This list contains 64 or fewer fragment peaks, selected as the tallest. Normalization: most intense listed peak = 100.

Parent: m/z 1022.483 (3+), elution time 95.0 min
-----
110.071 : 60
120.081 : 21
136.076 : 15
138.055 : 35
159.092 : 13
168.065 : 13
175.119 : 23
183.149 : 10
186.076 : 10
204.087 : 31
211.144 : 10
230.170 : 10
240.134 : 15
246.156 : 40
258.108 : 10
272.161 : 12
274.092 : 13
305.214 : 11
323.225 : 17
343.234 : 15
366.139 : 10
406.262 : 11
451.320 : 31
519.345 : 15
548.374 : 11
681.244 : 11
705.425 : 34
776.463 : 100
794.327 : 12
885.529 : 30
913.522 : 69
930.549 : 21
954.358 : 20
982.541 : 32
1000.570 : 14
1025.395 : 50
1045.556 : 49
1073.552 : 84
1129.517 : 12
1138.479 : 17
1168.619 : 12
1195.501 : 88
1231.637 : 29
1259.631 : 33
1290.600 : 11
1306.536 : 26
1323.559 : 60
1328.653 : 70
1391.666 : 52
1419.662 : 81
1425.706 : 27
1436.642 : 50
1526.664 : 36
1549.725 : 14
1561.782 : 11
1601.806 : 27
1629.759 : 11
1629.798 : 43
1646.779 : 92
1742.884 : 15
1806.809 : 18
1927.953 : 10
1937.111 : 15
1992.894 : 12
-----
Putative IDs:
1. (tmtpro)-TLWAHC(cam)WC(cam)PLLQGIAC(cam)LC(cam)C(cam)DAR, 0.99
Chemical formula: C126[13C]7H206N36[15N]2O35S5
Calculated monoisotopic mass: 3064.4287 Da
Explained intensity: 71%
Cleavages seen: 19 of 21
Taxon: Rattus norvegicus
Measured neutral mass: 3064.427 Da
Fragment ions: 776.46: b4, 1646.78: y14, 1195.50: y10, 1073.55: b6, 1419.66: b8, 913.52: b5, 110.07: imm. H, 1323.56: y11, 1391.67: a8, 1025.40: y8, 1436.64: y12, 1045.56: a6, 1629.80: b10, 246.16: y2, 705.43: b3, 1259.63: b7, 885.53: a5, 1231.64: a7, 1601.81: a10, 1306.54: y11-NH3, 175.12: y1, 954.36: y7, 1806.81: y15, 1138.48: y9, 519.35: b2, 1742.88: b11, 1549.73: y13, 159.09: imm. W, 1992.89: y16, 794.33: y6, 406.26: b1, 1629.76: y14-NH3, 305.21: cleaved tag, 681.24: y5, 211.14: int. PL, 183.15: int. PL-CO, 1927.95: b13

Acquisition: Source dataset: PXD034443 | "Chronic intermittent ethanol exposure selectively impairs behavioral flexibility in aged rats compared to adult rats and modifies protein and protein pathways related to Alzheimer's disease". organism=Rattus norvegicus. Conditions of this sample: material: hippocampus; time: young adult (8 weeks old at start); tmt mix: ethanol gavage and water gavage rats; fraction: 23. The sample was digested using trypsin. Instrument of acquisition: Q Exactive HF.